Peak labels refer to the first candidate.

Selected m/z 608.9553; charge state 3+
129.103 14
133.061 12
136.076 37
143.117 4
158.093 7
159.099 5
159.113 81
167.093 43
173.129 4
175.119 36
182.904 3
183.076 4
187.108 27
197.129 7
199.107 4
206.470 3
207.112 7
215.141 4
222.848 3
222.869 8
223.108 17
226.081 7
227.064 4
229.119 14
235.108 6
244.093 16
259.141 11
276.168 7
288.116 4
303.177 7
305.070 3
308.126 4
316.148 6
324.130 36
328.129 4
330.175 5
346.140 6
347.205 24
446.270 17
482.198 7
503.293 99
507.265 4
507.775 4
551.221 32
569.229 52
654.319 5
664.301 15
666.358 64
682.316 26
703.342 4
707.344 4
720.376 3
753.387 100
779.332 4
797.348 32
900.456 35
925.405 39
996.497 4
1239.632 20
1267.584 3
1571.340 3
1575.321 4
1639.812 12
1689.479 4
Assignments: y(1) = 175.119, y(2) = 276.168, y(3) = 347.205, y(4) = 446.270, y(5) = 503.293, y(6) = 666.358, y(7) = 753.387, y(8) = 900.456, b(2) = 324.130, b(4) = 482.198, b(5) = 569.229, b(6) = 682.316, b(7) = 797.348, b(8) = 925.405, y(1)-NH3 = 158.093, y(2)-NH3 = 259.141, y(3)-NH3 = 330.175, b(5)-H2O = 551.221, b(6)-H2O = 664.301, b(7)-H2O = 779.332, a(1) = 167.093, a(6) = 654.319, int. FS-CO = 207.112, int. ID = 229.119, int. FS = 235.108, int. DQ = 244.093, int. SYG = 308.126, int. SID = 316.148, Imm-Y = 136.076
Shortlist:
1) (cam)-HETGSIDQFSYGVATR | tentative
2) H(cam)ETGSIDQFSYGVATR | doubtful
These differ only in where the modification sits.
Neutral mass: 1823.844 Da

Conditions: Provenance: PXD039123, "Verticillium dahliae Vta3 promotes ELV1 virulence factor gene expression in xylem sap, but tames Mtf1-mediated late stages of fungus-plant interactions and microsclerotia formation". The origin of the sample is Verticillium dahliae JR2. Mycelium grown 5 days in potato dextrose medium; protein extraction, GFP-Trap agarose pull-down, chloroform-methanol extraction, trypsin digest with RapiGest, StageTip cleanup; nanoLC-MS/MS on Q Exactive HF (HCD), MaxQuant/Perseus label-free analysis. Experimental condition: strain: JR2; material: mycelium; medium: potato dextrose medium; time: 5 days growth; extract: GFP-Trap pull-down eluate. The peptides result from digestion with trypsin. Note that the instrument was Q Exactive HF. Peaks come from MaxQuant's processed lists, in which most multiply charged fragments are given as 1+.